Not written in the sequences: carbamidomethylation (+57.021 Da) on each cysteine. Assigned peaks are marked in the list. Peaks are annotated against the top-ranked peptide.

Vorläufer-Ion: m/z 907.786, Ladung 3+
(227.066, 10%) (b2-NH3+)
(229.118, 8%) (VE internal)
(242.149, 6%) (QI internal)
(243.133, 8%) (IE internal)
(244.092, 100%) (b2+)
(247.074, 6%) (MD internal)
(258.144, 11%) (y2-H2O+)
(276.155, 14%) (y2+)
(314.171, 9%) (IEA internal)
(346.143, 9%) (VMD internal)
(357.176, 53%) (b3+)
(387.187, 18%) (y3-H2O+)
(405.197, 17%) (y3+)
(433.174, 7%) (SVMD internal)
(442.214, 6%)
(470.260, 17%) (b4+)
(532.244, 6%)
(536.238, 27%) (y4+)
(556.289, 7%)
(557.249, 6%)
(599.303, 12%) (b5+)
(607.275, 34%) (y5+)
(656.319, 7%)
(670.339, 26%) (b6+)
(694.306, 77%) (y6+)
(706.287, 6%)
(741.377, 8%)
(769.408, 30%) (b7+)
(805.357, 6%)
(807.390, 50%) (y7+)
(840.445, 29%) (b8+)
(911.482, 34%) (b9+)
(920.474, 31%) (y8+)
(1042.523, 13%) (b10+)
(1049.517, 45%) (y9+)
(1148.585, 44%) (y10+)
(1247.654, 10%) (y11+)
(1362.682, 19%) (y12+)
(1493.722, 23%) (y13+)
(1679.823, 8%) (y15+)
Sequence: DQIIEAVAAMSVMDVVELISAMEEK [0.99]
PTMs: none
Order not shown by the fragments: D1-Q2, S11-V12, E24-K25

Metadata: The sample: method: data-dependent acquisition. The digest was prepared with trypsin. Spectra were acquired by HCD fragmentation.